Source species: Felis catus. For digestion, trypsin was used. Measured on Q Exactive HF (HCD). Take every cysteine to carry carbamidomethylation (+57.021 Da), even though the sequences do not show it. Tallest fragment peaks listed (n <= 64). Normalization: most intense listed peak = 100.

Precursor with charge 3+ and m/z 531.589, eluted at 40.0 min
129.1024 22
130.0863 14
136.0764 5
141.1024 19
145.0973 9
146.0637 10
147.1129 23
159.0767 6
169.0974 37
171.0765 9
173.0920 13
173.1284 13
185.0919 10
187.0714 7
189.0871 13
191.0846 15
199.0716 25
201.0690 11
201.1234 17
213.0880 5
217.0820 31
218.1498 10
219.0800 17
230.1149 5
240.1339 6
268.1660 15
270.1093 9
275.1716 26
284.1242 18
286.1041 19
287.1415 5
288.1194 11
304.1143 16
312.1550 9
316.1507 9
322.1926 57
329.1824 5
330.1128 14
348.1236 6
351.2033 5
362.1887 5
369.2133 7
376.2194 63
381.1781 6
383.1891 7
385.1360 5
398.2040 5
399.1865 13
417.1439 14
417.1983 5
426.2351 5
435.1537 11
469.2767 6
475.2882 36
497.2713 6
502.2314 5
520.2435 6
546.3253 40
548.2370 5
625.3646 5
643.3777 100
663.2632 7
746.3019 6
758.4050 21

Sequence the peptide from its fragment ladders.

A neutral mass of 1591.745 Da follows from the precursor at m/z 531.589 with charge 3+.

The y-ion series, read from the C-terminus, with a start of 19.018 (water plus a proton):
y1 147.1129: +128.0951 = K
y2 218.1498: +71.0369 = A
y3 275.1716: +57.0218 = G
y4 376.2194: +101.0478 = T
y5 475.2882: +99.0688 = V
y6 546.3253: +71.0371 = A
y7 643.3777: +97.0524 = P
y8 758.4050: +115.0273 = D
Last y ion to whole peptide (MH+): 834.35 = a gap, left open

Reading the b ions from the N-terminus, with a proton (1.007) as the start:
b2 219.0800: +218.0727 = possibly A + M(+15.99), or M + S
b3 348.1236: +129.0436 = E
b4 435.1537: +87.0301 = S
b5 548.2370: +113.0833 = L/I
b6 663.2632: +115.0262 = D

The complement of y 758.4050 lies 172.09 from b 663.2632: possibly A + T

Result: (218.0727 Da)ESLD(172.09 Da)DPAVTGAK, incomplete where a mass is shown. Leu and Ile weigh the same, so both are written L.

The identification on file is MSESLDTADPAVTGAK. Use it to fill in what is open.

218.0727: MS, 218.073 by calculation
172.09: TA, 172.085 by calculation
Peptide mass: 1591.740 Da (calculated).

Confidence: firm
Annotation:
y1-18	129.1024
y1-17	130.0863
internal PA-28	141.1024
internal TA-28	145.0973
y1	147.1129
internal TG	159.0767
internal PA	169.0974
internal TA	173.0920
internal DP-28	185.0919
internal AD	187.0714
internal SE-28	189.0871
a2	191.0846
internal SE-18	199.0716
b2-18	201.0690
y2-17	201.1234
internal DP	213.0880
internal SE	217.0820
y2	218.1498
b2	219.0800
internal TGA	230.1149
internal PAV	268.1660
internal DTA-18	270.1093
y3	275.1716
internal ADP	284.1242
internal SES-18	286.1041
internal DTA	288.1194
internal SES	304.1143
internal SLD	316.1507
y7^2	322.1926
internal AVTG	329.1824
b3-18	330.1128
b3	348.1236
internal PAVT	369.2133
y4	376.2194
b4-18	417.1439
internal SESL	417.1983
internal PAVTG	426.2351
b4	435.1537
y5	475.2882
internal PAVTGA	497.2713
a5	520.2435
y6	546.3253
b5	548.2370
y7-18	625.3646
y7	643.3777
b6	663.2632
b7-18	746.3019
y8	758.4050